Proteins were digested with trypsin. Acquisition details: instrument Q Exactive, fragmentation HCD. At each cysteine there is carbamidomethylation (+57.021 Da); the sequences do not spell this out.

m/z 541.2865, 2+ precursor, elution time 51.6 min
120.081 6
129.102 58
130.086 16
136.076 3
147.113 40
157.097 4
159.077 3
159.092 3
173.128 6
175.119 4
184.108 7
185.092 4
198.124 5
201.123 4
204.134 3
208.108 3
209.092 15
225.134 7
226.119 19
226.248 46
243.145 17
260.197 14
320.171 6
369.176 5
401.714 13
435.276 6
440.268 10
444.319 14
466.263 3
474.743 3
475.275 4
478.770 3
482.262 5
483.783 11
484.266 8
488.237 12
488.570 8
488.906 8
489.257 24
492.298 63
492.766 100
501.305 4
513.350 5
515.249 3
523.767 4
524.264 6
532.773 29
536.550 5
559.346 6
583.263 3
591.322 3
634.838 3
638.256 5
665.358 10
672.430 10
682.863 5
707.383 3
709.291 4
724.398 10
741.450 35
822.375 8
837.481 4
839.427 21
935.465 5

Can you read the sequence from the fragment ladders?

Converting the precursor at m/z 541.2865 (2+) to neutral mass gives 1080.558 Da.

y-ion ladder, read starting at the C-terminus, from H2O plus a proton (19.018):
y1 147.113: +128.095 = K
y2 260.197: +113.084 = L/I
y4 444.319: +184.122 = possibly A + L/I (order not shown)
y5 559.346: +115.027 = D
y6 672.430: +113.084 = L/I
y7 839.427: +166.997 = S(+79.97)
Difference between MH+ and the last y ion: 242.14 = possibly E + L/I, or K + N (order not shown)

The b series is read from the N-terminus and starts from a proton (1.007):
b2 243.145: +242.138 = possibly E + L/I, or K + N (order not shown)
b ion 638.256: +395.111 = a gap of unknown composition
b ion 709.291: +71.035 = A
b ion 822.375: +113.084 = L/I
b ion 935.465: +113.090 = L/I
The whole peptide (MH+ - H2O) lies 128.09 above the last b ion, matching K

These singly charged ions give only part of the sequence: [242.138 Da]S(+79.97)LDALLK. Each L may be isoleucine.

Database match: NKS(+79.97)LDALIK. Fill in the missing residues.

242.138: NK, 242.138 by calculation
The whole peptide comes to 1080.558 Da, against 1080.558 measured.

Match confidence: almost certain, 99%
Annotated peaks:
y1-H2O	129.10
y1-NH3	130.09
y1	147.11
b2-H2O	225.13
b2-NH3	226.12
b2	243.15
y2	260.20
y8-H3PO4++	435.28
y4	444.32
y8++	484.27
parent-H3PO4++	492.30
parent-NH3++	532.77
y5	559.35
b5	638.26
y6	672.43
b6	709.29
b7-H3PO4	724.40
y7-H3PO4	741.45
b7	822.38
b8-H3PO4	837.48
y7	839.43
b8	935.47